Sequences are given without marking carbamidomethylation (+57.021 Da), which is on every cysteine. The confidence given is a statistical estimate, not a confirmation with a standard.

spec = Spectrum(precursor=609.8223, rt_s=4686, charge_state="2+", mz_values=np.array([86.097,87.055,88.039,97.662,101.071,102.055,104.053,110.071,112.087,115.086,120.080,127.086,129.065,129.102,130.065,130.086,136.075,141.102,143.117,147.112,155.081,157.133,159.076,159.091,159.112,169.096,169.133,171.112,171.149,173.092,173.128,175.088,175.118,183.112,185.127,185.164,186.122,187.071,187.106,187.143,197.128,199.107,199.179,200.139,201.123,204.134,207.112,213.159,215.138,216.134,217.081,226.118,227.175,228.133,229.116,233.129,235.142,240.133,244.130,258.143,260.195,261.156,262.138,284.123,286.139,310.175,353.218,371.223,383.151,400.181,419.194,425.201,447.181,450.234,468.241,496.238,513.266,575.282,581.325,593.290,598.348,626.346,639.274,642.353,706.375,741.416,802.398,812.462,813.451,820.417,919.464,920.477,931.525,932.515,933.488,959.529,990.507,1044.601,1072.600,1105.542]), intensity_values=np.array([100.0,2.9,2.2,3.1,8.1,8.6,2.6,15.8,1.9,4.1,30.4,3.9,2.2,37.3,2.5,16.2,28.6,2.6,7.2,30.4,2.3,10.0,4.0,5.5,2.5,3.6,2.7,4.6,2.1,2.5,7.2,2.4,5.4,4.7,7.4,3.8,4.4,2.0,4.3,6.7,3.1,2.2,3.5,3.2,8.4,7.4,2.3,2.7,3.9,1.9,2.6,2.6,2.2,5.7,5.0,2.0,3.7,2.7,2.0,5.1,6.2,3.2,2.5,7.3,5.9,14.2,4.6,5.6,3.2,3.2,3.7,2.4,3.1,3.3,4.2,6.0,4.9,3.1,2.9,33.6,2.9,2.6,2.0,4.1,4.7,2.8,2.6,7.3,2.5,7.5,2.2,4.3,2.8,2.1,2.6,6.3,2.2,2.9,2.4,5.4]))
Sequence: LN[+0.9840]GLNIPADYK (0.99)
Chemical formula: C55H87N13O18
Theoretical neutral mass: 1217.6292 Da
Backbone bonds with an ion: 10 of 10
Measured neutral mass: 1217.630 Da
What each peak is: 86.097: imm L/I | 129.102: y1-H2O | 593.290: y5 | 147.112: y1 | 136.075: imm Y | 130.086: y1-NH3 | 310.175: y2 | 201.123: a2 | 820.417: y7 | 284.123: PAD internal | 143.117: GL-CO internal | 496.238: y4 | 286.139: b3 | 228.133: LN internal | 1105.542: y10 | 258.143: a3 | 229.116: b2 | 513.266: b5 | 706.375: y6 | 171.112: GL internal | 159.076: AD-CO internal | 169.096: PA internal | 200.139: LN-CO internal | 400.181: N[+0.9840]GLN internal | 575.282: y5-H2O | 87.055: imm N | 141.102: PA-CO internal | 802.398: y7-H2O | 626.346: b6 | 425.201: y3 | 88.039: imm D | 187.071: AD internal

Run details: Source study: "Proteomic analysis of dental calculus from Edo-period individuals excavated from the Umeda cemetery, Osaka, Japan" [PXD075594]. Conditions of this sample: organism: Homo sapiens; material: dental calculus (archaeological). Cleaved with trypsin. Setup: Q Exactive Plus, HCD.